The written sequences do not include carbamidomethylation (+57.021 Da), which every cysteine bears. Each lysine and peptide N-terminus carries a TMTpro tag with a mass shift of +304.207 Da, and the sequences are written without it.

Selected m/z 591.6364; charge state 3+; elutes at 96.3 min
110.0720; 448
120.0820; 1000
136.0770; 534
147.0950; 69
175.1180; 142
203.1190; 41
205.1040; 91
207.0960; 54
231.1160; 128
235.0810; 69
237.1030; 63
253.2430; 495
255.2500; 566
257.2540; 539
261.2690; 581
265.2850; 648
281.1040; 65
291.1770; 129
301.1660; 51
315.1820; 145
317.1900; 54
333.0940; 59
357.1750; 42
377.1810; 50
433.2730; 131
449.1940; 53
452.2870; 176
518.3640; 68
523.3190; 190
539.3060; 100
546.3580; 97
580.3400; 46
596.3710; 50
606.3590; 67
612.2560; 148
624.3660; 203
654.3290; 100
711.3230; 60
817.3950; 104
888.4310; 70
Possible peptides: {"FATFNAYDNHLR": "99%"}
Formula: C75[13C]7H118N20[15N]2O22
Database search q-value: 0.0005
Order taken from the database: F4-N5, N9-L11
Ion assignments:
110.0720; 448 Imm-H
120.0820; 1000 Imm-F
136.0770; 534 Imm-Y
147.0950; 69 ?
175.1180; 142 y1
203.1190; 41 ?
205.1040; 91 ?
207.0960; 54 ?
231.1160; 128 ?
235.0810; 69 ?
237.1030; 63 ?
253.2430; 495 ?
255.2500; 566 ?
257.2540; 539 ?
261.2690; 581 ?
265.2850; 648 ?
281.1040; 65 ?
291.1770; 129 ?
301.1660; 51 ?
315.1820; 145 ?
317.1900; 54 ?
333.0940; 59 ?
357.1750; 42 ?
377.1810; 50 ?
433.2730; 131 ?
449.1940; 53 ?
452.2870; 176 b1
518.3640; 68 ?
523.3190; 190 b2
539.3060; 100 y4
546.3580; 97 ?
580.3400; 46 ?
596.3710; 50 a3
606.3590; 67 b3-H2O
612.2560; 148 ?
624.3660; 203 b3
654.3290; 100 y5
711.3230; 60 ?
817.3950; 104 y6
888.4310; 70 y7

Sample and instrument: Organism(s): Cricetulus griseus. Conditions of this sample: run type: fraction series; strain: CHO-K1 GS; material: cells; extract: tryptic peptides, high pH reversed-phase fraction; fraction: fraction 3. The peptides come from proteins digested with trypsin. Instrument of acquisition: timsTOF Pro.